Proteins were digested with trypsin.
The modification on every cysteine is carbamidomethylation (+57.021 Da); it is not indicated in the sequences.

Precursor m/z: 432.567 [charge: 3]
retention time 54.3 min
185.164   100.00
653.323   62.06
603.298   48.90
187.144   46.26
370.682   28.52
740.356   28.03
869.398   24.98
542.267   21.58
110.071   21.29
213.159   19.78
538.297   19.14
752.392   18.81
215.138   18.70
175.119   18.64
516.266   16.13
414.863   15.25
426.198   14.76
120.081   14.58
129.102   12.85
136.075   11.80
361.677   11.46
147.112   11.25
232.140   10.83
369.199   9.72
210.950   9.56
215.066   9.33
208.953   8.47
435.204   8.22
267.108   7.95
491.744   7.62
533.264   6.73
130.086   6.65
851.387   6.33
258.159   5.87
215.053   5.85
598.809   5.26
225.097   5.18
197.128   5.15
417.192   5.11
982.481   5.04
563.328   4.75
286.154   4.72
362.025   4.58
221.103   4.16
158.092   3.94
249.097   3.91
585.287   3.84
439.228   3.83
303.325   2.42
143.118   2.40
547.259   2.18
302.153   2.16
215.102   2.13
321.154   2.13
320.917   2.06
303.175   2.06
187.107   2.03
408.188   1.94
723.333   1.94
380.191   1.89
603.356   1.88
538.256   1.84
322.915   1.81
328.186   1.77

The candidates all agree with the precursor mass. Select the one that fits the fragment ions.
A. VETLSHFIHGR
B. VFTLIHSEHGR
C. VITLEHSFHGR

Pick C, VITLEHSFHGR. Totals of matched b and y ions: 4 for A, 5 for B and 15 for C.

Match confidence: secure, 99%
Annotation:
| m/z | ion |
|---|---|
| 110.071 | imm(H) |
| 120.081 | imm(F) |
| 158.092 | y1-NH3 |
| 175.119 | y1 |
| 185.164 | a2 |
| 187.144 | internal IT-CO |
| 197.128 | internal IT-H2O |
| 213.159 | b2 |
| 215.138 | internal IT |
| 225.097 | internal HS |
| 232.140 | y2 |
| 249.097 | internal EH-H2O |
| 267.108 | internal EH |
| 302.153 | y5²⁺ |
| 361.677 | y6-H2O²⁺ |
| 369.199 | y3 |
| 370.682 | y6²⁺ |
| 380.191 | internal LEH |
| 426.198 | y7-H2O²⁺ |
| 435.204 | y7²⁺ |
| 491.744 | y8²⁺ |
| 516.266 | y4 |
| 533.264 | y9-H2O²⁺ |
| 542.267 | y9²⁺ |
| 585.287 | y5-H2O |
| 598.809 | y10²⁺ |
| 603.298 | y5 |
| 723.333 | y6-NH3 |
| 740.356 | y6 |
| 851.387 | y7-H2O |
| 869.398 | y7 |
| 982.481 | y8 |